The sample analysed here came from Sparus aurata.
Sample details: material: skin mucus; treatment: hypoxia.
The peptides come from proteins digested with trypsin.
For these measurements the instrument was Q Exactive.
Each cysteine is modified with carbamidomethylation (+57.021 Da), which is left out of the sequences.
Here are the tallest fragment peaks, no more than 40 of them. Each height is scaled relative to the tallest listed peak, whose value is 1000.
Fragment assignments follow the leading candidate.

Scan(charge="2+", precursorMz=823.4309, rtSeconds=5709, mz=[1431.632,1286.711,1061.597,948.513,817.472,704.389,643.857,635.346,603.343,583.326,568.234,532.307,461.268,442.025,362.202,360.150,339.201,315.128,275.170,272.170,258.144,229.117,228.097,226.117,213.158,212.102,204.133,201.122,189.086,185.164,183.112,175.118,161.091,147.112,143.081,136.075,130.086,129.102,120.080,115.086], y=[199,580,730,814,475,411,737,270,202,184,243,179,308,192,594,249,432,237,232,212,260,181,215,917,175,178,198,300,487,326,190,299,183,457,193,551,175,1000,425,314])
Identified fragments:
147.112,y1
204.133,y2
275.170,y3
362.202,y4
461.268,y5
532.307,y6
603.343,y7
704.389,y8
817.472,y9
948.513,y10
1061.597,y11
1286.711,y13
643.857,y13++
189.086,b2
360.150,b4
129.102,y1-H2O
130.086,y1-NH3
258.144,y3-NH3
635.346,y13-NH3++
228.097,b3-H2O
568.234,b6-NH3
161.091,a2
115.086,int AA-CO
143.081,int AA
212.102,int NP
226.117,int PQ
339.201,int PQL
583.326,int PQLML
Best match: STGNPQLMLTAAVSAGK
Confidence: 99%
Modified residues: none; Formula: C69H120N20O24S; Theoretical neutral mass: 1644.8505 Da; Matched intensity: 77%; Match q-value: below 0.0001; Observed mass: 1644.847 Da; Residues the ladder does not order: S1-T2, G3-N4, P5-Q6